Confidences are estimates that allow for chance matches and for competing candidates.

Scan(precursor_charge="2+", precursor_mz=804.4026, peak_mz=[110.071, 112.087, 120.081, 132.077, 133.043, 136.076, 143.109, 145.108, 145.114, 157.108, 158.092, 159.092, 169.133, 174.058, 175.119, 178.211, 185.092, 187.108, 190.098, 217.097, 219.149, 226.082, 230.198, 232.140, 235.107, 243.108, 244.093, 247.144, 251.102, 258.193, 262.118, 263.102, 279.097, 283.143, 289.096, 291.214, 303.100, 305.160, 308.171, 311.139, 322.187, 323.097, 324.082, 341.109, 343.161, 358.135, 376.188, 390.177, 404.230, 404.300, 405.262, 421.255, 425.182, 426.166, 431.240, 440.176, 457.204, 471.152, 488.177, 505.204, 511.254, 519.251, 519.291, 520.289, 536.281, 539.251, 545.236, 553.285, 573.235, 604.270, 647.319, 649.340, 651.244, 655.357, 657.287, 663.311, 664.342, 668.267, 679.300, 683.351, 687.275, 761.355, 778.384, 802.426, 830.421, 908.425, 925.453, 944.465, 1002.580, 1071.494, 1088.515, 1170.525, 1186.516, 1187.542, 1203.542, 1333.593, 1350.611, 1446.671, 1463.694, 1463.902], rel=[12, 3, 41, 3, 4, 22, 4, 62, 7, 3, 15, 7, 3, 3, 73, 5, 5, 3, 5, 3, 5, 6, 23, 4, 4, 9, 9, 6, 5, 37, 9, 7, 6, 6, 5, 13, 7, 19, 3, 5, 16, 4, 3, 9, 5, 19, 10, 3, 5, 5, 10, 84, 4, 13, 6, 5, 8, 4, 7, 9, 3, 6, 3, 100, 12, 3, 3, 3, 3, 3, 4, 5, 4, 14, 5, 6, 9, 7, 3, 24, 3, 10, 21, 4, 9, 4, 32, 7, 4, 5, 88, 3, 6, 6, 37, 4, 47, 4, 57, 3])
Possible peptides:
  (itraq4)-LFDYFNQDVFR (confidence 99%)
Monoisotopic mass: 1606.7902 Da | Bonds covered: 10 of 10 | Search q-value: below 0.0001 | Protein match: Inositol polyphosphate-5-phosphatase A (Inpp5a, Q7TNC9) | Precursor neutral mass: 1606.791 Da
Explained peaks: Imm-R-NH3 112.087, Imm-F 120.081, Imm-Y 136.076, whole tag 145.108, y1-H2O+ 157.108, y1-NH3+ 158.092, y1+ 175.119, int. VF-CO 219.149, a1+ 230.198, int. FD-CO 235.107, int. NQ 243.108, int. QD 244.093, int. VF 247.144, int. DY-CO 251.102, b1+ 258.193, int. FN 262.118, int. FD 263.102, int. DY 279.097, int. YF-CO 283.143, y2-NH3+ 305.160, int. YF 311.139, y2+ 322.187, int. QDV 343.161, int. NQD 358.135, int. FNQ 390.177, y3-NH3+ 404.230, b2+ 405.262, y3+ 421.255, int. YFN 425.182, int. FDY 426.166, int. NQDV 457.204, int. FNQD 505.204, y4-NH3+ 519.251, b3+ 520.289, y4+ 536.281, int. FDYF 573.235, y5-NH3+ 647.319, a4+ 655.357, y5+ 664.342, b4+ 683.351, y6-NH3+ 761.355, y6+ 778.384, a5+ 802.426, b5+ 830.421, y7-NH3+ 908.425, y7+ 925.453, b6+ 944.465, y8-NH3+ 1071.494, y8+ 1088.515, b8-NH3+ 1170.525, y9-NH3+ 1186.516, b8+ 1187.542, y9+ 1203.542, y10-NH3+ 1333.593, y10+ 1350.611

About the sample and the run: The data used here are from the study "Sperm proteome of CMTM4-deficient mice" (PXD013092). Origin (species): Mus musculus. The sample: material: sperm; itraq mix: Cmtm4 knockout and wild type. The protein sample was treated with trypsin for digestion. Spectra were acquired on Q Exactive.